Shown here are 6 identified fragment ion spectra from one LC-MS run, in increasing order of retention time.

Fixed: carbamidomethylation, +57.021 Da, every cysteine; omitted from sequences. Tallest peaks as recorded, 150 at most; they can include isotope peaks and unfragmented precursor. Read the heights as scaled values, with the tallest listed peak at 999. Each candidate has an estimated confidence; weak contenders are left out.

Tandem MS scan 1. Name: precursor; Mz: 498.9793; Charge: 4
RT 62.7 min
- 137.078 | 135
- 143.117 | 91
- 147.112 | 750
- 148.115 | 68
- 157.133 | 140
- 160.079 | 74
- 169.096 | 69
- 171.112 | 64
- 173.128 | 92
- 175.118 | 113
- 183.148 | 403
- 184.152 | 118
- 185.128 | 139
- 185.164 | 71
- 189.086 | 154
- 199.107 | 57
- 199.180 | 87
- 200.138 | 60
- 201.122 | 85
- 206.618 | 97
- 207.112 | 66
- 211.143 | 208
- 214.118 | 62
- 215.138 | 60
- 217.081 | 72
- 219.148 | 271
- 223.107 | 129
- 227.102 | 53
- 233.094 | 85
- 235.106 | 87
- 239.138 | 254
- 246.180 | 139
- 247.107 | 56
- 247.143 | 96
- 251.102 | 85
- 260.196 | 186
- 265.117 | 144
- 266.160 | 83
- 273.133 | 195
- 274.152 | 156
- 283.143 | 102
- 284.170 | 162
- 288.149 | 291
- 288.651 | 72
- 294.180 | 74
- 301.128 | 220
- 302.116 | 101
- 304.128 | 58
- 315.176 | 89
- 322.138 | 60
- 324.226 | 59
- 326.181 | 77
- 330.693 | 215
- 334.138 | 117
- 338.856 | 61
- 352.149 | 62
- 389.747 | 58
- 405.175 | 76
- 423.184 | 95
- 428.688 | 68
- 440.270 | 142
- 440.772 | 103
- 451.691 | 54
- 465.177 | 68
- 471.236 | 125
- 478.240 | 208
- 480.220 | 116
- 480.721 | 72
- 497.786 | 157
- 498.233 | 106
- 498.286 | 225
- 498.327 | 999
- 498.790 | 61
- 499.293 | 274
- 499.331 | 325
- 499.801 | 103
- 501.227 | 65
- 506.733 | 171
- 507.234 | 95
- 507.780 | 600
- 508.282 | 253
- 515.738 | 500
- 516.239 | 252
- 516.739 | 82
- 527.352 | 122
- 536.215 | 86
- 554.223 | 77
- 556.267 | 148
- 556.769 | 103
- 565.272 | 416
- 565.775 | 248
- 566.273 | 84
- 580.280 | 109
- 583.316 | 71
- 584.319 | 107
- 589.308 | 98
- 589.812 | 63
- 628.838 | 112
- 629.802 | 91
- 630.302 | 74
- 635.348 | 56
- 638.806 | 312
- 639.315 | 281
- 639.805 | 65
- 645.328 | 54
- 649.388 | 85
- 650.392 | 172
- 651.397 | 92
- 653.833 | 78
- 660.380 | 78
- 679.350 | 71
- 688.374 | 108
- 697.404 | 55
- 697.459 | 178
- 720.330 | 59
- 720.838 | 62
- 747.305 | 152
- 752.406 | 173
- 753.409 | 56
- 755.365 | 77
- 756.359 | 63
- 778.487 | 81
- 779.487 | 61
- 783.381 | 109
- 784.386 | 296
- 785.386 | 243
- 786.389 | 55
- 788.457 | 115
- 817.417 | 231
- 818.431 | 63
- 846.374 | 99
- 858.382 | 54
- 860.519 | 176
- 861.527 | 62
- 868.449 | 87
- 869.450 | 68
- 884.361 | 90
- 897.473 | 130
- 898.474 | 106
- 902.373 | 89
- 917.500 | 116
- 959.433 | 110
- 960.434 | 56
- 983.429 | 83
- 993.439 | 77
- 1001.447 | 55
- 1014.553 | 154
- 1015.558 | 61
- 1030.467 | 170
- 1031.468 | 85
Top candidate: MTSYAYFVATCREEHK, 0.99
PTMs: only the fixed ones; From protein: High mobility group protein B2 (HMGB2, A0A671UQI4); Protein positions: 12-27
Explained peaks: 147.11 y1 | 148.12 y1 isotope | 207.11 y3++ | 233.09 b2 | 266.16 y2-H2O | 284.17 y2 | 302.12 b3-H2O | 304.13 SYA-H2O internal | 322.14 SYA internal | 334.14 TSY-H2O internal | 352.15 TSY internal | 423.18 TSYA internal | 465.18 b4-H2O | 480.22 y7++ | 480.72 y7++ isotope | 506.73 y8-H2O++ | 507.23 y8-H2O++ isotope | 515.74 y8++ | 516.24 y8++ isotope | 516.74 y8++ 2nd isotope | 536.22 b5-H2O | 554.22 b5 | 556.27 y9-H2O++ | 556.77 y9-H2O++ isotope | 565.27 y9++ | 565.78 y9++ isotope | 566.27 y9++ 2nd isotope | 629.80 y10-H2O++ | 630.30 y10-H2O++ isotope | 638.81 y10++ | 720.33 y11++ | 720.84 y11++ isotope | 858.38 y6 | 959.43 y7 | 960.43 y7 isotope | 1030.47 y8 | 1031.47 y8 isotope

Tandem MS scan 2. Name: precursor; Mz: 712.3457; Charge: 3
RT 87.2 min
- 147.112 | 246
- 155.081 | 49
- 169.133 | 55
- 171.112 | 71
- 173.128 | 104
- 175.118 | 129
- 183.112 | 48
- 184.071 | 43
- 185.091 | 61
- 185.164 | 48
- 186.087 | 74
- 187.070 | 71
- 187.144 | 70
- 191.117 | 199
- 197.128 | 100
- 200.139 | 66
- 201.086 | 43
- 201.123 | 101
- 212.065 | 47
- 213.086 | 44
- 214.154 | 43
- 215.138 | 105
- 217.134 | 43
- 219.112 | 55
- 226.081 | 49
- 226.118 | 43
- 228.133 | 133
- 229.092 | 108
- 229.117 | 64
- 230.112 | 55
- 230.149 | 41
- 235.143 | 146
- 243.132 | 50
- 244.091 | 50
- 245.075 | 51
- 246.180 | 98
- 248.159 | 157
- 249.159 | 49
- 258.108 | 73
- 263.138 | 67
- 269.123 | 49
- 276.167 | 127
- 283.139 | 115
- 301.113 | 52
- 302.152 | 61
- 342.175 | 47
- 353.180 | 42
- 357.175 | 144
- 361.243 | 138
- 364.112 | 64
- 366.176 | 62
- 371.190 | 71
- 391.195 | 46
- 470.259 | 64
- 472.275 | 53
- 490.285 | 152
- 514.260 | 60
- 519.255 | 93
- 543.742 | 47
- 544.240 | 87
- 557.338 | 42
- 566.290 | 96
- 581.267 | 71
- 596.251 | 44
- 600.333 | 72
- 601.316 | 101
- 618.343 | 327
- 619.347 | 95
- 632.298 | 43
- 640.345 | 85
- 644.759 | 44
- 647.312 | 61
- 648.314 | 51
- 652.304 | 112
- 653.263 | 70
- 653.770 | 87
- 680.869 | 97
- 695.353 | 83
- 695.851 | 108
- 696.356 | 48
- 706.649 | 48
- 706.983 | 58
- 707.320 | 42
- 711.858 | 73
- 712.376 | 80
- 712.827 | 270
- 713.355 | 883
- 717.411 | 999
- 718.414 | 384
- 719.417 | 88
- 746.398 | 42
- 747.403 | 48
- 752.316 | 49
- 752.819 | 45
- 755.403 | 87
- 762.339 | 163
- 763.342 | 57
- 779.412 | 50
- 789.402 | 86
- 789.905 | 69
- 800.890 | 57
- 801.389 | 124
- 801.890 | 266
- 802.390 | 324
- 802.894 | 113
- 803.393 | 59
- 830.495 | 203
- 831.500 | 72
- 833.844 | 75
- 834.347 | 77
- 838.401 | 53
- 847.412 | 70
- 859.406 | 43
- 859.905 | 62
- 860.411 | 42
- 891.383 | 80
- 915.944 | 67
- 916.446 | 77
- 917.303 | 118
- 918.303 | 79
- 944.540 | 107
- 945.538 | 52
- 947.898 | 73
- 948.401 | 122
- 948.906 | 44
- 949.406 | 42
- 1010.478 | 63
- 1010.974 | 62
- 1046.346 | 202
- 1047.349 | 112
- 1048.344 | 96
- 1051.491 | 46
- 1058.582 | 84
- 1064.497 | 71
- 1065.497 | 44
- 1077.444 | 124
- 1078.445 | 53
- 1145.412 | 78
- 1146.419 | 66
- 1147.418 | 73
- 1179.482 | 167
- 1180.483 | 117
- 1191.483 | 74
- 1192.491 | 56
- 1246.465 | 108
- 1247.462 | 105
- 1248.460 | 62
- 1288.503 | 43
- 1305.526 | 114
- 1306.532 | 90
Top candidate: AFKGDQDEGENNIVQELTK, 0.99
PTMs: none; From protein: ArfGAP with SH3 domain, ankyrin repeat and PH domain 2b (asap2b, A0A671VZ50); Protein positions: 403-421
Explained peaks: 147.11 y1 | 191.12 a2 | 219.11 b2 | 230.15 y2-H2O | 248.16 y2 | 301.11 GDQ internal | 342.18 NNI internal | 353.18 QEL-H2O internal | 357.18 VQE internal | 361.24 y3 | 371.19 QEL internal | 470.26 IVQE internal | 472.28 y4-H2O | 490.29 y4 | 519.26 b5 | 596.25 b11++ | 600.33 y5-H2O | 601.32 y5-NH3 | 618.34 y5 | 619.35 y5 isotope | 644.76 b12-NH3++ | 647.31 b6 | 648.31 b6 isotope | 653.26 b12++ | 653.77 b12++ isotope | 717.41 y6 | 718.41 y6 isotope | 719.42 y6 2nd isotope | 762.34 b7 | 763.34 b7 isotope | 830.50 y7 | 831.50 y7 isotope | 891.38 b8 | 944.54 y8 | 945.54 y8 isotope | 948.40 b9 | 949.41 b9 isotope | 1058.58 y9 | 1077.44 b10 | 1078.45 b10 isotope | 1191.48 b11 | 1192.49 b11 isotope | 1288.50 b12-NH3 | 1305.53 b12 | 1306.53 b12 isotope

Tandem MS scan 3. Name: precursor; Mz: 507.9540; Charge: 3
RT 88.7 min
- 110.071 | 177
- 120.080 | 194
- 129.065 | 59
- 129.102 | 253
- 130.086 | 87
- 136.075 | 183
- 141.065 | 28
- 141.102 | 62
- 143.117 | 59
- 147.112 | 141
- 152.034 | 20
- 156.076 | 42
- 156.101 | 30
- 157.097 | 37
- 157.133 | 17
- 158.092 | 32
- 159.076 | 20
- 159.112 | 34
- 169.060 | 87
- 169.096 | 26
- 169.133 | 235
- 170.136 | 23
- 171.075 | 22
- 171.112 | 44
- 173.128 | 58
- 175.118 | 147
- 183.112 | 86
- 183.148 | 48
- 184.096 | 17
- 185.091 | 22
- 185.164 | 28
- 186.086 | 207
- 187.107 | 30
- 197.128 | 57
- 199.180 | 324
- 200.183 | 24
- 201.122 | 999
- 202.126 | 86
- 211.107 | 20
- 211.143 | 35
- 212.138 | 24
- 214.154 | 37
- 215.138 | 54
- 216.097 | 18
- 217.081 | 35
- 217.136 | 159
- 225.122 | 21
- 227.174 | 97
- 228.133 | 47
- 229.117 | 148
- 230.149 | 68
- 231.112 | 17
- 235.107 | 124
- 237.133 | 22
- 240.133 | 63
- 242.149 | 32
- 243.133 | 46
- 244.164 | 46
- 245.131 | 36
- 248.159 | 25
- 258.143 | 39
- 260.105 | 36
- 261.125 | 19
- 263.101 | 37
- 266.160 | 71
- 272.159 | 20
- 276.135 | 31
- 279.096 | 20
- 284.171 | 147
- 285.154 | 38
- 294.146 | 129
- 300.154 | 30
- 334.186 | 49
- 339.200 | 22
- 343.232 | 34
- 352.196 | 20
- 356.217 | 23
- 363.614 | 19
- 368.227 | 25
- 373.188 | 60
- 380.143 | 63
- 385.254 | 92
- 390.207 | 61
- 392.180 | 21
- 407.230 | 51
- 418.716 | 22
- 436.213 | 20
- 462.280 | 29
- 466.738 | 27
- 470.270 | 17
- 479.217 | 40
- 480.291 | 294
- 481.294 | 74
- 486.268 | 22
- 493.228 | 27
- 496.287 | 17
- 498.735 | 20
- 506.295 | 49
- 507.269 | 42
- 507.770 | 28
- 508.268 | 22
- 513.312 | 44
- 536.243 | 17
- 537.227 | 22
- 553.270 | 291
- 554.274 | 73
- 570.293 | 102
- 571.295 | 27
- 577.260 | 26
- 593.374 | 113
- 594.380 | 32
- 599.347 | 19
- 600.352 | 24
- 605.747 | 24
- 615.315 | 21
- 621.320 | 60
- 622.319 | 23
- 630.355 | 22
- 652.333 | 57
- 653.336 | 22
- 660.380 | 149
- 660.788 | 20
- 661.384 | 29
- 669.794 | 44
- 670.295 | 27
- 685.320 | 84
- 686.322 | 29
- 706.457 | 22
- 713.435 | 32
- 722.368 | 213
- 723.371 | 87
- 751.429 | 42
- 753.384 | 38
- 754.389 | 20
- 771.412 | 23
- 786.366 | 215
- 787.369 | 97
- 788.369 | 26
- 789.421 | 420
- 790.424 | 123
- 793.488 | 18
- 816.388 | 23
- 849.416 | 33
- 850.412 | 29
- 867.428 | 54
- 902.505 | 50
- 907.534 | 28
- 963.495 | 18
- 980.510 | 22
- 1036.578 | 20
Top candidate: LMQLENSIIPVHK, 0.90
PTMs: none; From protein: Exocyst complex component 7 (EXOC7, A0A671XPM6); Protein positions: 53-65
Explained peaks: 110.07 Imm-H | 129.10 y1-H2O | 130.09 y1-NH3 | 147.11 y1 | 217.14 a2 | 245.13 b2 | 266.16 y2-H2O | 284.17 y2 | 373.19 b3 | 462.28 y4-H2O | 480.29 y4 | 481.29 y4 isotope | 486.27 b4 | 593.37 y5 | 594.38 y5 isotope | 615.32 b5 | 630.36 y11-H2O++ | 706.46 y6 | 793.49 y7 | 816.39 b7 | 907.53 y8 | 1036.58 y9
Looks chimeric with: LIEFQPLR (2+), giving 175.12 y1 | 227.17 b2 | 356.22 b3 | 385.25 y3 | 513.31 y4 | 660.38 y5 | 789.42 y6 | 902.51 y7

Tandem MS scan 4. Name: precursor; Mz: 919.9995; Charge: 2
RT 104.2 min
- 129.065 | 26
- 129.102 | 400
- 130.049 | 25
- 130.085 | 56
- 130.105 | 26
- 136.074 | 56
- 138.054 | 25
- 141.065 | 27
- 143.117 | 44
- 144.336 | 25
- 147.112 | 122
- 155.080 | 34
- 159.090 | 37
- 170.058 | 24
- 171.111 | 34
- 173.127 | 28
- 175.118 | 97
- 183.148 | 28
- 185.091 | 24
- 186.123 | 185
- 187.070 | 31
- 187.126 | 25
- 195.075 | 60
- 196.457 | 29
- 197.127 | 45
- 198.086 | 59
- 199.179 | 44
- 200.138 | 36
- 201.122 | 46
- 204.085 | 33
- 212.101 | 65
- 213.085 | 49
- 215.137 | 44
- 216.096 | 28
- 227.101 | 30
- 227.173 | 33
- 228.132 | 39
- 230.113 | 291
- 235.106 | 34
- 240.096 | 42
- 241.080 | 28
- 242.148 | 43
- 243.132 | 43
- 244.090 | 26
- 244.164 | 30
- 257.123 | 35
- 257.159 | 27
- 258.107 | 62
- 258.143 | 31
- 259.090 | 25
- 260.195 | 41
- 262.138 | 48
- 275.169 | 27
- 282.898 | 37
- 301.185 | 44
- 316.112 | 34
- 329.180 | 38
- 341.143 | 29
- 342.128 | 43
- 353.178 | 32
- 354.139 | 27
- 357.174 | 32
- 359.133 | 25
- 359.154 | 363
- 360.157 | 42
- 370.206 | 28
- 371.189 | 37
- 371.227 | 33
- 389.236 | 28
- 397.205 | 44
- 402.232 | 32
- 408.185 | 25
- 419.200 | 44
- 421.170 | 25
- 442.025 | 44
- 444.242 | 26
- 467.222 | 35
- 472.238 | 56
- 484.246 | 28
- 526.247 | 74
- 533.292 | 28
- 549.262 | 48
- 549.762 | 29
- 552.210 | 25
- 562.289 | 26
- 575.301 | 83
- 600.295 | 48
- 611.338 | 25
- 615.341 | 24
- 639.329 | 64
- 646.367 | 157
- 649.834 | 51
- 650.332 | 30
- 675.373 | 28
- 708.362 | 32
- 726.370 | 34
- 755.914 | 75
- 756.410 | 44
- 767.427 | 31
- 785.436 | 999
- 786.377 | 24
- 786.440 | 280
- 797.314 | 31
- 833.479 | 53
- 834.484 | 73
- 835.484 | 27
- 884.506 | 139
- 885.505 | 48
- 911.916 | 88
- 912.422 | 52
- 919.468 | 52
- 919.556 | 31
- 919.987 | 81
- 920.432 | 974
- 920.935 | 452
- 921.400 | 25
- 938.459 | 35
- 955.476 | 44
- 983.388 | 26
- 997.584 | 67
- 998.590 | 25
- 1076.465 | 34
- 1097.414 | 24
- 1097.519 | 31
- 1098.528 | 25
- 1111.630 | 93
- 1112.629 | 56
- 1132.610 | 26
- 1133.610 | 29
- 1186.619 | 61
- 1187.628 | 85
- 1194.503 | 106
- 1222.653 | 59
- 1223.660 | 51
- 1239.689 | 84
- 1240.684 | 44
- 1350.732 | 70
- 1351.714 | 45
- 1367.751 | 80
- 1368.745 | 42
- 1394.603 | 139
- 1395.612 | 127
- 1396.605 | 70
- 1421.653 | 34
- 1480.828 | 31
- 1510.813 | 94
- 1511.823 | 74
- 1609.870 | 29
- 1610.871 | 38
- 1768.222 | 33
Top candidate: TQEIQQNLVPLGEELK, 0.99
PTMs: none; From protein: Apolipoprotein A-IV (LOC115578371, A0A671Z2I7); Protein positions: 215-230
Explained peaks: 129.10 y1-H2O | 130.09 y1-NH3 | 130.11 y1-H2O isotope | 143.12 LG-CO internal | 147.11 y1 | 171.11 LG internal | 187.07 GE internal | 197.13 VP internal | 200.14 NL-CO internal | 212.10 b2-H2O | 213.09 b2-NH3 | 215.14 EI-CO internal | 228.13 NL internal | 230.11 b2 | 240.10 QE-H2O internal | 241.08 EE-H2O internal | 242.15 IQ internal | 243.13 EI internal | 257.12 QQ internal | 258.11 QE internal | 259.09 EE internal | 260.20 y2 | 316.11 GEE internal | 341.14 b3-H2O | 342.13 b3-NH3 | 353.18 QEI-H2O internal | 359.15 b3 | 360.16 b3 isotope | 370.21 IQQ internal | 371.19 QEI internal | 371.23 y3-H2O | 389.24 y3 | 397.21 PLGE internal | 444.24 a4 | 472.24 b4 | 484.25 IQQN internal | 526.25 PLGEE internal | 575.30 y5 | 600.30 b5 | 611.34 y11-H2O++ | 639.33 PLGEEL internal | 675.37 y12-H2O++ | 767.43 y7-H2O | 785.44 y7 | 786.44 y7 isotope | 884.51 y8 | 885.51 y8 isotope | 919.99 p++ | 938.46 b8-NH3 | 955.48 b8 | 997.58 y9 | 998.59 y9 isotope | 1111.63 y10 | 1112.63 y10 isotope | 1222.65 y11-NH3 | 1223.66 y11-NH3 isotope | 1239.69 y11 | 1240.68 y11 isotope | 1367.75 y12 | 1368.75 y12 isotope | 1480.83 y13 | 1609.87 y14 | 1610.87 y14 isotope

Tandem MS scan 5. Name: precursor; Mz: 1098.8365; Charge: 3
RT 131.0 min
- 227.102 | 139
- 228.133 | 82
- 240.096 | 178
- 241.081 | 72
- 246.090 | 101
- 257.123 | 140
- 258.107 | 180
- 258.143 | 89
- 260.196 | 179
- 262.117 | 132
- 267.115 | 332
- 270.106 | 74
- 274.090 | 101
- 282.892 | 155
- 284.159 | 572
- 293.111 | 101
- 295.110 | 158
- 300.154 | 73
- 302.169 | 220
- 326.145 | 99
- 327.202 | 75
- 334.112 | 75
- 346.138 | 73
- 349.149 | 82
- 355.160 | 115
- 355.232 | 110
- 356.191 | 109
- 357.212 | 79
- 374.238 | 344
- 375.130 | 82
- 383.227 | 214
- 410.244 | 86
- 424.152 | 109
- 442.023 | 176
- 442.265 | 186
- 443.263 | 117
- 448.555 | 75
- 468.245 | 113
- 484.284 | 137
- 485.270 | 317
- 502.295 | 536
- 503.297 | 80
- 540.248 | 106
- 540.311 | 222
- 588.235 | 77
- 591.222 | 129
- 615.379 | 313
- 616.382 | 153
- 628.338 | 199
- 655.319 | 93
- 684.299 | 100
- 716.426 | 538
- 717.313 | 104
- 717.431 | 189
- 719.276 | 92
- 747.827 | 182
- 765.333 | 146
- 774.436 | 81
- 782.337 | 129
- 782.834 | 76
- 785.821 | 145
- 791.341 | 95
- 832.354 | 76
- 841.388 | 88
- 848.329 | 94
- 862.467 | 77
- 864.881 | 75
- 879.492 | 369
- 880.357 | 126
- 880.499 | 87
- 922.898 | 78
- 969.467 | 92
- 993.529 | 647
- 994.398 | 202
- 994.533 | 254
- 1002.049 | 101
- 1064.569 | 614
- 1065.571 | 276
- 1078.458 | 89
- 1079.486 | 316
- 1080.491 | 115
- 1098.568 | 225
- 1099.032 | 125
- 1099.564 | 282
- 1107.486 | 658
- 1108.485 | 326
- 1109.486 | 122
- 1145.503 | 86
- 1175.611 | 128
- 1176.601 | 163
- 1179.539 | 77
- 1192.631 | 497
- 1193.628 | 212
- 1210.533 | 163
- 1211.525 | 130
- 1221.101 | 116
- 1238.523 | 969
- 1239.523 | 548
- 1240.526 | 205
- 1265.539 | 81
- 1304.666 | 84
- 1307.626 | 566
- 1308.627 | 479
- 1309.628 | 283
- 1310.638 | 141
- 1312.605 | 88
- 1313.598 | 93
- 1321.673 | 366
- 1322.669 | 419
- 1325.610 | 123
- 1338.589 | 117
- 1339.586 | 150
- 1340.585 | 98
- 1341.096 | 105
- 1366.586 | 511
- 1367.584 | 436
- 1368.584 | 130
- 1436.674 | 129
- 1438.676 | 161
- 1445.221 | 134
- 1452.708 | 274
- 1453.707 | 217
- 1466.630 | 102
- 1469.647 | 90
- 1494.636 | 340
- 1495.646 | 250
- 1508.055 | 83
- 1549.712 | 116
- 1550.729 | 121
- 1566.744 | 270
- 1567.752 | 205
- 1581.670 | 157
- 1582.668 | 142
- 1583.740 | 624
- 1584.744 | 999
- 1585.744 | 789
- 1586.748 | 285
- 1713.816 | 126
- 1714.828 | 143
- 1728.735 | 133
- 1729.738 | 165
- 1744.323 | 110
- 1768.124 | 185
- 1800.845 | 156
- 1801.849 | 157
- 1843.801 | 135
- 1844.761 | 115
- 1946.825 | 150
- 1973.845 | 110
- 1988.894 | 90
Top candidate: MYEGQRDNLMQQSFNMEQANYTIQNLK, 0.99
PTMs: none; From protein: Charged multivesicular body protein 5 (CHMP5, A0A671TTD7); Protein positions: 74-100
Explained peaks: 228.13 NL internal | 240.10 EQ-H2O internal | 246.09 NM internal | 257.12 QQ internal | 258.11 EQ internal | 260.20 y2 | 262.12 FN internal | 267.12 a2 | 293.11 YE internal | 295.11 b2 | 349.15 SFN internal | 356.19 IQN internal | 357.21 y3-NH3 | 374.24 y3 | 375.13 NME internal | 424.15 b3 | 484.28 y4-H2O | 485.27 y4-NH3 | 502.30 y4 | 503.30 y4 isotope | 591.22 b5-H2O | 615.38 y5 | 616.38 y5 isotope | 716.43 y6 | 717.43 y6 isotope | 747.83 b12++ | 765.33 b6 | 782.34 b13-H2O++ | 782.83 b13-H2O++ isotope | 791.34 b13++ | 862.47 y7-NH3 | 864.88 b14++ | 879.49 y7 | 880.36 b7 | 880.50 y7 isotope | 993.53 y8 | 994.40 b8 | 994.53 y8 isotope | 1064.57 y9 | 1065.57 y9 isotope | 1079.49 a9 | 1080.49 a9 isotope | 1107.49 b9 | 1108.49 b9 isotope | 1109.49 b9 2nd isotope | 1175.61 y10-NH3 | 1192.63 y10 | 1193.63 y10 isotope | 1210.53 a10 | 1238.52 b10 | 1239.52 b10 isotope | 1240.53 b10 2nd isotope | 1321.67 y11 | 1322.67 y11 isotope | 1338.59 a11 | 1339.59 a11 isotope | 1340.59 a11 2nd isotope | 1366.59 b11 | 1367.58 b11 isotope | 1368.58 b11 2nd isotope | 1452.71 y12 | 1453.71 y12 isotope | 1494.64 b12 | 1495.65 b12 isotope | 1549.71 y13-NH3 | 1566.74 y13 | 1567.75 y13 isotope | 1581.67 b13 | 1582.67 b13 isotope | 1713.82 y14 | 1714.83 y14 isotope | 1728.74 b14 | 1729.74 b14 isotope | 1800.85 y15 | 1801.85 y15 isotope

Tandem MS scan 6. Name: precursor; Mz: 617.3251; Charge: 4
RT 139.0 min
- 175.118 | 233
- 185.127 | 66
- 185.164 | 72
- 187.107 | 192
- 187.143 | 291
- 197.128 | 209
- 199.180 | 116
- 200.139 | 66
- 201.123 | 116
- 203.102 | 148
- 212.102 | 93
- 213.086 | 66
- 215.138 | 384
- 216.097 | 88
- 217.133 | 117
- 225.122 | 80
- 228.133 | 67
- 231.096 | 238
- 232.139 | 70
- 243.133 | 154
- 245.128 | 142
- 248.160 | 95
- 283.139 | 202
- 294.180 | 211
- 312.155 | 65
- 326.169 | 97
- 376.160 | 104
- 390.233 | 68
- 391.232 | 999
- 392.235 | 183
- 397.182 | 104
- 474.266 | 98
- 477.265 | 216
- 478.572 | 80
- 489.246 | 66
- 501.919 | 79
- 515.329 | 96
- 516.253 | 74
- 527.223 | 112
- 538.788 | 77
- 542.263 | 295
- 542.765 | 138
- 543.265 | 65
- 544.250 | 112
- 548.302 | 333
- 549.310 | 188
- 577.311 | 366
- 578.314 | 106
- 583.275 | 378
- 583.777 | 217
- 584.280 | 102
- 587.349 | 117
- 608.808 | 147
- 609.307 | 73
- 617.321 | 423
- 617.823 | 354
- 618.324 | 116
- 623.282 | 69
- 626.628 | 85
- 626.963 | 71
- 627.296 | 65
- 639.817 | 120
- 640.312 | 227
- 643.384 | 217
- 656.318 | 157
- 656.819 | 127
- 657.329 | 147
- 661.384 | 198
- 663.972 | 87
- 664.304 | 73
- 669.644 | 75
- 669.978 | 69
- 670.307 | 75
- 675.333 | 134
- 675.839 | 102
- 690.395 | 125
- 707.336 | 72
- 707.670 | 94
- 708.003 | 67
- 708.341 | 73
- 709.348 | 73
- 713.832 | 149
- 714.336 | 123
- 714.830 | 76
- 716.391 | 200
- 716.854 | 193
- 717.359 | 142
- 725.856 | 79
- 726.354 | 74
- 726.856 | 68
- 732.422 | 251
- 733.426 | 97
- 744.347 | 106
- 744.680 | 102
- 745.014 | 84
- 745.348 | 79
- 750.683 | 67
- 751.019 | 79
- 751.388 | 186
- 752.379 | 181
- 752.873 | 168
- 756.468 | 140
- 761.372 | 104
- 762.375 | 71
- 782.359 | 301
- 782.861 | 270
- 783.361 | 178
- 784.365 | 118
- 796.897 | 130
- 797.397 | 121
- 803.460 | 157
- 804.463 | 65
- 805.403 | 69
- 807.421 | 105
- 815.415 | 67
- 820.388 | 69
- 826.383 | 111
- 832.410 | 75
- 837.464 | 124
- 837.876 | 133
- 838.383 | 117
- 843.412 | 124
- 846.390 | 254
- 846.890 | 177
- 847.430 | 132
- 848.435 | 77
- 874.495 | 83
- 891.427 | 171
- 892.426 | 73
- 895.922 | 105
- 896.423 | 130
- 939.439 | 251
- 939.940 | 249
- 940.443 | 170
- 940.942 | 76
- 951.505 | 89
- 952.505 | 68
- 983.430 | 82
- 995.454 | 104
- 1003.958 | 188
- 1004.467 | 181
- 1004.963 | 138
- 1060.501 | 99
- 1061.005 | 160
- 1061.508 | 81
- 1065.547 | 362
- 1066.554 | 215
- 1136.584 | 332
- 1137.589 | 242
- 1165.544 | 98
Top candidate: KLEHDIEEGNIATAAAAALASAATK, 0.99
PTMs: none; From protein: SWI/SNF related, matrix associated, actin dependent regulator of chromatin subfamily c member 2 (smarcc1a, A0A671UVZ3); Protein positions: 872-896
Explained peaks: 187.11 y4-NH3++ | 248.16 y2 | 390.23 y4 | 477.27 y5 | 548.30 y6 | 549.31 y6 isotope | 583.28 b10++ | 583.78 b10++ isotope | 584.28 b10++ 2nd isotope | 617.32 p++++ | 639.82 b11++ | 661.38 y7 | 675.33 b12++ | 675.84 b12++ isotope | 716.85 b13-H2O++ | 717.36 b13-H2O++ isotope | 725.86 b13++ | 726.35 b13++ isotope | 726.86 b13++ 2nd isotope | 732.42 y8 | 733.43 y8 isotope | 752.38 b14-H2O++ | 761.37 b14++ | 796.90 b15++ | 797.40 b15++ isotope | 803.46 y9 | 804.46 y9 isotope | 832.41 b16++ | 847.43 b7-H2O | 848.44 b7-H2O isotope | 874.50 y10 | 1065.55 b22-H2O++ | 1165.54 b10

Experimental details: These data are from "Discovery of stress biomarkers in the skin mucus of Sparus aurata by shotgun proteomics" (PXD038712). The sample comes from Sparus aurata. Protein digestion was performed with trypsin. What were the spectra measured on? Q Exactive.